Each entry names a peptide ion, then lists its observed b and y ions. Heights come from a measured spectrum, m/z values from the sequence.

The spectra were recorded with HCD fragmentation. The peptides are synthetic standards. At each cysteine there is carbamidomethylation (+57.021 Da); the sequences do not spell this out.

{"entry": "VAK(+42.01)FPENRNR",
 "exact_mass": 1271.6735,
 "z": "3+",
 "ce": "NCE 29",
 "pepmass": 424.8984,
 "data": [[587.31, 100, "y9 2+"], [551.79, 63, "y8 2+"], [466.74, 43, "y7 2+"], [393.20, 27, "y6 2+"], [280.16, 9, "y4 2+"], [171.11, 6, "b2"], [341.22, 5, "b3"], [785.40, 5, "y6"], [175.12, 4, "y1"], [289.16, 2, "y2"], [559.31, 2, "y4"], [932.47, 1, "y7"]]}

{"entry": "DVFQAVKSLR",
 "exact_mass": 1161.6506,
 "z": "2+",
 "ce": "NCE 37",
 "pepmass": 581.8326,
 "data": [[673.44, 100, "y6"], [801.49, 53, "y7"], [602.40, 43, "y5"], [948.56, 42, "y8"], [503.33, 38, "y4"], [215.10, 34, "b2"], [474.78, 25, "y8 2+"], [375.24, 20, "y3"], [175.12, 19, "y1"], [362.17, 8, "b3"], [401.25, 7, "y7 2+"], [288.20, 5, "y2"], [337.22, 5, "y6 2+"], [490.23, 4, "b4"], [561.27, 4, "b5"], [524.32, 2, "y9 2+"]]}

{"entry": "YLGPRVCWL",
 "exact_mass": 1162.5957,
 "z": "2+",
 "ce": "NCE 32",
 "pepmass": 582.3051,
 "data": [[887.46, 100, "y7"], [846.43, 22, "b7"], [1000.54, 13, "y8"], [277.15, 11, "b2"], [830.43, 11, "y6"], [132.10, 8, "y1"], [1032.51, 7, "b8"], [318.18, 5, "y2"], [587.33, 4, "b5"], [334.18, 2, "b3"], [686.40, 2, "b6"], [478.21, 1, "y3"], [733.38, 1, "y5"]]}

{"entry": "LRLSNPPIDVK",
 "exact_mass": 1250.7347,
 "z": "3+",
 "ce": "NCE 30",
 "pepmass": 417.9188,
 "data": [[584.35, 100, "b5"], [571.34, 63, "y5"], [246.18, 49, "y2"], [470.31, 21, "b4"], [334.70, 20, "y6 2+"], [668.40, 20, "y6"], [147.11, 18, "y1"], [361.21, 11, "y3"], [270.19, 8, "b2"], [474.29, 8, "y4"], [286.18, 4, "y5 2+"], [383.28, 4, "b3"], [341.21, 2, "b6 2+"], [553.32, 2, "b10 2+"]]}

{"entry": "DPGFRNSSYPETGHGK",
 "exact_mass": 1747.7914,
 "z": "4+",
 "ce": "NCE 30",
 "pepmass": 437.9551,
 "data": [[363.18, 100, "y7 2+"], [725.36, 63, "y7"], [499.26, 60, "y5"], [628.30, 27, "y6"], [398.21, 20, "y4"], [341.19, 16, "y3"], [204.13, 14, "y2"], [250.13, 13, "y5 2+"], [861.38, 12, "b8"], [147.11, 11, "y1"], [213.09, 10, "b2"], [431.20, 7, "b8 2+"], [444.71, 6, "y8 2+"], [512.73, 6, "b9 2+"], [1024.45, 5, "b9"], [242.46, 4, "y7 3+"], [270.11, 4, "b3"], [387.68, 4, "b7 2+"], [171.10, 2, "y3 2+"], [888.42, 2, "y8"], [199.61, 1, "y4 2+"], [512.91, 1, "y14 3+"], [545.26, 1, "y15 3+"]]}

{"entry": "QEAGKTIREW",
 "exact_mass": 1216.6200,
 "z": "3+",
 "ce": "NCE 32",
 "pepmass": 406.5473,
 "data": [[704.37, 100, "y5"], [603.32, 55, "y4"], [490.24, 43, "y3"], [480.77, 15, "y8 2+"], [445.25, 13, "y7 2+"], [507.27, 8, "b9 2+"], [889.49, 8, "y7"], [416.74, 7, "y6 2+"], [205.10, 5, "y1"], [832.47, 5, "y6"], [258.11, 2, "b2"], [334.14, 2, "y2"], [442.75, 2, "b8 2+"], [545.29, 2, "y9 2+"], [329.15, 1, "b3"], [960.53, 1, "y8"]]}